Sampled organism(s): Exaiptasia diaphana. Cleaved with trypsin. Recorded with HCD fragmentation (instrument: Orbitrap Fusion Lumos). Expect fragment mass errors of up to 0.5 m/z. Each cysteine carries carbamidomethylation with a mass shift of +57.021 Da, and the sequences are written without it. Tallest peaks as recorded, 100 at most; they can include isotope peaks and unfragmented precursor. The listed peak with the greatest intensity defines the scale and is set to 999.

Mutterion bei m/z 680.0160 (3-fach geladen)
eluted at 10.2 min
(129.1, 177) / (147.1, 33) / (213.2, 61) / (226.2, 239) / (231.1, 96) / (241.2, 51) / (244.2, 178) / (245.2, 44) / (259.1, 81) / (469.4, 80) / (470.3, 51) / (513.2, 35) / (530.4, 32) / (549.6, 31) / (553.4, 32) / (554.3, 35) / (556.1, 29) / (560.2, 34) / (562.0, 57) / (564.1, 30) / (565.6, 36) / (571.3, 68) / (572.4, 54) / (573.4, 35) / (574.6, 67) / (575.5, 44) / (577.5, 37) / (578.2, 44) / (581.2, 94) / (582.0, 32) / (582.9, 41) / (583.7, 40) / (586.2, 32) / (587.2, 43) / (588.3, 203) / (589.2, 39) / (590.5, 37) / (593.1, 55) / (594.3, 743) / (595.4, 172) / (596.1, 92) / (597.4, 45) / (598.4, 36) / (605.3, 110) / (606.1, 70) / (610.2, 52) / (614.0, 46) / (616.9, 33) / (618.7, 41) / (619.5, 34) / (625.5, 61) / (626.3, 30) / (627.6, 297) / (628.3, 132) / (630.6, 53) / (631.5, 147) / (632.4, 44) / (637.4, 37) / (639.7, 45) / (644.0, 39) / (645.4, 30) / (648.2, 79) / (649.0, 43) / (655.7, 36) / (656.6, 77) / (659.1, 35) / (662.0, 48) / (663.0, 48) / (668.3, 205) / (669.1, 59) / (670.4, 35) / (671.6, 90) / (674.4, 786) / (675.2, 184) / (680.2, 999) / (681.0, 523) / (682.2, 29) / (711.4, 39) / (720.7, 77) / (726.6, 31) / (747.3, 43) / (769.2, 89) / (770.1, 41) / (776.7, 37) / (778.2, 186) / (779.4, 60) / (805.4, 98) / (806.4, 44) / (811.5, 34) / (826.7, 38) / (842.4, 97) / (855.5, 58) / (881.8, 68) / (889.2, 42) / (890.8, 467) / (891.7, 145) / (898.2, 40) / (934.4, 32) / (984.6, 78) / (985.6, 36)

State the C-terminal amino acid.
Lysine, i.e. K.

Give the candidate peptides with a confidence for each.
EEPKDETPKEEEKPKPK 99%

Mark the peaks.
m/z 129.1: y1-H2O
m/z 147.1: y1
m/z 226.2: y2-H2O
m/z 231.1: a2
m/z 244.2: y2
m/z 259.1: b2
m/z 469.4: y4
m/z 571.3: a5
m/z 581.2: b5-H2O
m/z 582.0: b5-H2O isotope
m/z 594.3: y15(3+)
m/z 597.4: y5
m/z 605.3: y10(2+)
m/z 674.4: prec-H2O(3+)
m/z 720.7: y12(2+)
m/z 778.2: y13(2+)
m/z 842.4: y14(2+)
m/z 855.5: y7
m/z 890.8: y15(2+)
m/z 984.6: y8
m/z 985.6: y8 isotope

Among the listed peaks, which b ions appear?
b2.

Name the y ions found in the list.
y1, y2, y4, y5, y7, y8, y10, y12, y13, y14 and y15.

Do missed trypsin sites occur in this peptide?
The number of missed sites is 2: after K4 and K9.

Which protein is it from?
Elongation factor 1-gamma (A0A913WZY6), residues 244 to 260.